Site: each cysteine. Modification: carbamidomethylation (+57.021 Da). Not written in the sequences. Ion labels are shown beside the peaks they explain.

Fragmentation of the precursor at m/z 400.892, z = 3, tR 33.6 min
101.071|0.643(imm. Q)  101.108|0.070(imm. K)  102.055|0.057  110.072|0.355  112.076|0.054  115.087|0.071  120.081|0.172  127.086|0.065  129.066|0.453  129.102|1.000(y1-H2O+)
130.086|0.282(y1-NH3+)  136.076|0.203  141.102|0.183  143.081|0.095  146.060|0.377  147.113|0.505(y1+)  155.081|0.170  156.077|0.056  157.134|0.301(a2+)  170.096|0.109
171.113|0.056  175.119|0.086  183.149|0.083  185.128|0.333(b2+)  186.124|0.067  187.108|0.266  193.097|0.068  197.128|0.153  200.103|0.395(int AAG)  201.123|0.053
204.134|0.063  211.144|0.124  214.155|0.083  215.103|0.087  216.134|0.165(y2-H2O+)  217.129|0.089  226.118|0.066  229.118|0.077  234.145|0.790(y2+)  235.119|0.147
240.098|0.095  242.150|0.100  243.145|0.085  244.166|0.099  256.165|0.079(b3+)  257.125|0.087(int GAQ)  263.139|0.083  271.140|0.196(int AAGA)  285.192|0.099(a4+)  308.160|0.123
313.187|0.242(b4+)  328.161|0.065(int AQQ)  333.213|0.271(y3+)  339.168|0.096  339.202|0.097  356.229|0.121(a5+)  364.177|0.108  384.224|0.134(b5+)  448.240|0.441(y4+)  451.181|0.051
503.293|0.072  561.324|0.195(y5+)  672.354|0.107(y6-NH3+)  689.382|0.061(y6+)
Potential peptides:
#1 LAAGAQQIDVSK [confident]
Backbone bonds with an ion: 10 of 11
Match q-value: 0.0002
Measured neutral mass: 1199.654 Da
Residues whose order the peaks leave open: L1-A2

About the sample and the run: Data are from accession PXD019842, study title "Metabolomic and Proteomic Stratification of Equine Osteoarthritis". Source organism: Equus caballus. Recorded for this sample: material: synovial fluid; extract: ProteoMiner depleted. Enzyme: trypsin. Run on Q Exactive.